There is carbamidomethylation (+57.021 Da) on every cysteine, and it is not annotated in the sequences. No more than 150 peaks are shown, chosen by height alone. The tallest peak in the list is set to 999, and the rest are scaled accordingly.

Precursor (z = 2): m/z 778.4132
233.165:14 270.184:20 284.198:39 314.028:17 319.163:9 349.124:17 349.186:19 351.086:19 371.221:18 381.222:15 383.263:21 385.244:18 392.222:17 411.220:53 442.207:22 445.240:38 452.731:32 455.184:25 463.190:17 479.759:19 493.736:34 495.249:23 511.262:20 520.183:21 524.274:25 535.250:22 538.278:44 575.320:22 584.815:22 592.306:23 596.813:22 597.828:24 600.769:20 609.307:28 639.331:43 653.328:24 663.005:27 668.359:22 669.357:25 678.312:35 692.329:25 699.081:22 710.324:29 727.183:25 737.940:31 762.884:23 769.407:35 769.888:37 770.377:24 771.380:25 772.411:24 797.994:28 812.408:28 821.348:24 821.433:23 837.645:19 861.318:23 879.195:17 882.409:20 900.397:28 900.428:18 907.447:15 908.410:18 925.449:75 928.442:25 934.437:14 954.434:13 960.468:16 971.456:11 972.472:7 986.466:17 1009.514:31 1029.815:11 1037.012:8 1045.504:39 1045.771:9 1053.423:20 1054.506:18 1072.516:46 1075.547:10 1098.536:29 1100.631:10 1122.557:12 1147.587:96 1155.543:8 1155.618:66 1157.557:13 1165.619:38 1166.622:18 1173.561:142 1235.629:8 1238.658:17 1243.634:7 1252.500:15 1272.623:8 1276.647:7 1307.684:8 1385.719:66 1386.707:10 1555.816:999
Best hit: VALVTFNSAAHNKPS, 99%
Elemental formula: C69H110N20O21 | Precursor error: -2.3 ppm | Explained intensity: 46% | Bonds covered: 7 of 14 | Protein match: Cullin-associated NEDD8-dissociated protein 1 (Cand1, Q6ZQ38) | Location: 1025-1039 | Protein's organism: Mus musculus | Observed mass: 1554.812 Da | Residues the ladder does not order: V1-A2, N7-A9, A10-H11, N12-S15
Assigned peaks:
445.240 y4
653.328 y6
925.449 y9
1072.516 y10
1173.561 y11
1272.623 y12
1385.719 y13
284.198 b3
383.263 b4
907.447 y9-H2O
908.410 y9-NH3
1054.506 y10-H2O
1155.543 y11-H2O
668.359 b13-H2O^2
769.407 precursor-H2O^2
769.888 precursor-NH3^2
1555.816 precursor

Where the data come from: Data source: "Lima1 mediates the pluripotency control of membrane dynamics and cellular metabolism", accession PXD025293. The sample was taken from Mus musculus. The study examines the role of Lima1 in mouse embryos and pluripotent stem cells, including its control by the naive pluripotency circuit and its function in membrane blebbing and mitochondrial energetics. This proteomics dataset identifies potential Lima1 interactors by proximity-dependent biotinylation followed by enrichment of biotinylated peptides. Digestion protease: trypsin. The peptides were measured on timsTOF Pro. Processing: isotope clusters collapsed and converted to charge 1; other peaks left as measured.